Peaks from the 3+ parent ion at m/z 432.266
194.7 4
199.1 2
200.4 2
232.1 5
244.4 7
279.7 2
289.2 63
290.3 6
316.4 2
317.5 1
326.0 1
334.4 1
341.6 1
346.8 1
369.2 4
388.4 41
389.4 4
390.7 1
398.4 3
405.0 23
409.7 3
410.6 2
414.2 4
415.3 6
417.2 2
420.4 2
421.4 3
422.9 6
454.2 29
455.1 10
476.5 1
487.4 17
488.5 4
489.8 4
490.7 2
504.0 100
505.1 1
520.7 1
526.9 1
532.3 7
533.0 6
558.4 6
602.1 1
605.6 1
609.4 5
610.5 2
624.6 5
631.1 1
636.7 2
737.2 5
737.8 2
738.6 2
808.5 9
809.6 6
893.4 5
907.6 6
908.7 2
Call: KLDPLGLAVVGGR [very strong, 99%]
Molecular formula: C58H103N17O16
Intensity explained: 76%
Measured neutral mass: 1293.776 Da
Order not shown by the fragments: K1-P4, L5-G6, G12-R13
Ions assigned:
504.0: b10²⁺
289.2: y3
388.4: y4
454.2: b4 or b9²⁺
405.0: b8²⁺
487.4: y5
808.5: b8
244.4: y5²⁺
907.6: b9
558.4: y6
809.6: b8 iso1
232.1: y2
624.6: b6
194.7: y4²⁺
488.5: y5 iso1
389.4: y4 iso1
369.2: b7²⁺
421.4: y9²⁺
908.7: b9 iso1

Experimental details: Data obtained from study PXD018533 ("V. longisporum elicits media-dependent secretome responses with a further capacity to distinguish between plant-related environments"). The sample is from Verticillium longisporum. The sample: strain: Vl43; material: culture supernatant (exoproteome); medium: simulated xylem medium; time: 4 days in test medium after 4 days pre-culture. The protein sample was treated with trypsin for digestion. These are CID spectra acquired on LTQ Orbitrap Velos. Fragment m/z values are accurate only to about 0.5.